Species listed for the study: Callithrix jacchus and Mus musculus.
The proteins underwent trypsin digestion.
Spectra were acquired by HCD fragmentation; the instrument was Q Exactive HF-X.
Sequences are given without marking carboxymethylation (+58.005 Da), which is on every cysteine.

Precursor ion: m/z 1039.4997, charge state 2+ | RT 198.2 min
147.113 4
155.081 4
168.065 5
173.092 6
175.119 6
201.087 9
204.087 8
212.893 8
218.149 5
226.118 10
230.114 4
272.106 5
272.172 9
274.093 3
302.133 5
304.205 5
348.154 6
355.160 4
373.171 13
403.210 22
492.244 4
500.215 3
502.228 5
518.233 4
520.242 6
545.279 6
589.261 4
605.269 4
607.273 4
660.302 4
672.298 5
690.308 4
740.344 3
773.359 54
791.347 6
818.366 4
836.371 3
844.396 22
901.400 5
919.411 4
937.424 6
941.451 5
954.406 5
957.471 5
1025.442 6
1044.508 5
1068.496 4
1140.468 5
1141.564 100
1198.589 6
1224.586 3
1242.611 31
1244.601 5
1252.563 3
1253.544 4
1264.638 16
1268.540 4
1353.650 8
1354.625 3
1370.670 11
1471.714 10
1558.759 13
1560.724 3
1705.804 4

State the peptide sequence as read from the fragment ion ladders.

Charge 2+ and m/z 1039.4997 put the neutral mass of the precursor at 2076.985 Da.

y series, read from the C-terminus, starting from water plus a proton (19.018):
y1 175.119: +156.101 = R
y2 272.172: +97.053 = P
y3 403.210: +131.038 = M
y4 518.233: +115.023 = D
y5 605.269: +87.036 = S
y7 773.359: +168.090 = tentatively A + P, order unknown
y8 844.396: +71.037 = A
y9 957.471: +113.075 = L/I
y10 1044.508: +87.037 = S
y11 1141.564: +97.056 = P
y12 1242.611: +101.047 = T
y13 1370.670: +128.059 = Q
y14 1471.714: +101.044 = T
y15 1558.759: +87.045 = S
What is left from the last y ion to MH+: 519.23 = a gap (residues unknown)

Reading the b ions from the N-terminus, with a proton (1.007) as the start:
b2 173.092: +172.085 = tentatively A + T, order unknown
b4 373.171: +200.079 = tentatively A + E, order unknown
b5 520.242: +147.071 = F
b6 607.273: +87.031 = S
b8 836.371: +229.098 = tentatively Q + T, order unknown
b9 937.424: +101.053 = T

Putting the steps together: <172.085><200.079>FSTQTPSLA<168.090>SDMPR. This is not a full sequence. Leu and Ile weigh the same, so both are written L.

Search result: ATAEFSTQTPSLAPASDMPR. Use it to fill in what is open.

AT accounts for the 172.085 gap (calc. 172.085).
AE accounts for the 200.079 gap (calc. 200.080).
PA accounts for the 168.090 gap (calc. 168.090).
The whole peptide comes to 2076.979 Da, against 2076.985 measured.

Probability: 99%
Fragment matches:
155.081: b2-H2O
173.092: b2
175.119: y1
201.087: internal AE
226.118: b3-H2O
230.114: internal TQ
272.172: y2
302.133: internal TAE
348.154: internal AEF
355.160: b4-H2O
373.171: b4
403.210: y3
492.244: a5
502.228: b5-H2O
518.233: y4
520.242: b5
589.261: b6-H2O
605.269: y5
607.273: b6
690.308: b7-H2O
773.359: y7
818.366: b8-H2O
836.371: b8
844.396: y8
919.411: b9-H2O
937.424: b9
957.471: y9
1044.508: y10
1141.564: y11
1224.586: y12-H2O
1242.611: y12
1353.650: y13-NH3
1370.670: y13
1471.714: y14
1558.759: y15
1560.724: b16
1705.804: y16